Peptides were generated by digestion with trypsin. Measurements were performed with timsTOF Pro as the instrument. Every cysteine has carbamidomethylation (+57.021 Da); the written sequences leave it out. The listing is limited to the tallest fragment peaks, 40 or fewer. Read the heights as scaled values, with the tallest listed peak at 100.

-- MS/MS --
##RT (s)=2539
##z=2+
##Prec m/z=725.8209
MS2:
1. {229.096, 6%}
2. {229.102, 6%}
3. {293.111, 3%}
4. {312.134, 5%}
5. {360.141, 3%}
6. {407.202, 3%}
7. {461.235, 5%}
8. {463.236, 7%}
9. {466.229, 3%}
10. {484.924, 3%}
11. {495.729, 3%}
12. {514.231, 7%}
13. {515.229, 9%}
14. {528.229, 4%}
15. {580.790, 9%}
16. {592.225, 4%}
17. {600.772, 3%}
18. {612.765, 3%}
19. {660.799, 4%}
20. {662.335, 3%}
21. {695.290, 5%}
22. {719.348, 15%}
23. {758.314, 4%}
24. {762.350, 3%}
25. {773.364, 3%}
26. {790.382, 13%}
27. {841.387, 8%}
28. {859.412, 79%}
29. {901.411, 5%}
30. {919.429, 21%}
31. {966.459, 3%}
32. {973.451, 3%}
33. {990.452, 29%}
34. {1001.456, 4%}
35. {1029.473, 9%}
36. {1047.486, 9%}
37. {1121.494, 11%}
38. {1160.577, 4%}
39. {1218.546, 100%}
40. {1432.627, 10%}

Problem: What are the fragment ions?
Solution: y4 (461.235), y8 (859.412), y9 (990.452), y9²⁺ (495.729), y10 (1121.494), y11 (1218.546), b5 (592.225), y11-H2O²⁺ (600.772), b3-H2O (312.134), int PMM (360.141), int PDSVE (528.229)

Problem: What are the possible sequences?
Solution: MTPMMPDSVEANK, probability 0.99

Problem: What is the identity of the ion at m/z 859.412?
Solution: m/z: 859.412 | Ion: y8 | Description: the last 8 residues (PDSVEANK), charge 1+

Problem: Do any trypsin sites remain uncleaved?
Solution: No, none.